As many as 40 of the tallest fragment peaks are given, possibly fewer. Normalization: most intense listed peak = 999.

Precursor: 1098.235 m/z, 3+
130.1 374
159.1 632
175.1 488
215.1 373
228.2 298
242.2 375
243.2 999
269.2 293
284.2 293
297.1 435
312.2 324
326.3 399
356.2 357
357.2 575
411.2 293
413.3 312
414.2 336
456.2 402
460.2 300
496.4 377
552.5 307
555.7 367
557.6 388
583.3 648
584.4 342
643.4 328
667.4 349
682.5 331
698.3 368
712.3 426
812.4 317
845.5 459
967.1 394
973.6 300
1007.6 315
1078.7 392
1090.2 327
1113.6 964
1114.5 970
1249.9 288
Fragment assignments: 175.1 y1 +R, 312.2 y2 +H, 496.4 y4 +PS, 583.3 y5 +S, 698.3 y6 +D, 845.5 y7 +F, 1113.6 y10 +PGN, 243.2 b2 +EL, 356.2 b3 +I, 228.2 b4^2 +V, 712.3 b6 +AW, 215.1 a2, 159.1 immonium W
Best match: ELIVAWVQSLPAGAWLAFQVPGNFDSPSHR
Posterior probability: 90%
Mods: none
Formula: C154H226N40O41
Calculated monoisotopic mass: 3291.6829 Da
Matched intensity: 40%
Bonds covered: 11 of 29
Observed mass: 3291.683 Da
Order not shown by the fragments: E1-L2, A5-W6, V7-V20, P21-N23, P27-S28

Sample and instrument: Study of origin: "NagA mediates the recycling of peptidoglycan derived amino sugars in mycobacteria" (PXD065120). Species sampled: Mycolicibacterium smegmatis. Recorded for this sample: material: whole cells; medium: Middlebrook 7H9; time: mid-exponential phase (OD600 0.8); genotype: wild type. Digestion enzyme: trypsin. Instrument of acquisition: Orbitrap Fusion. Expect fragment mass errors of up to 0.5 m/z.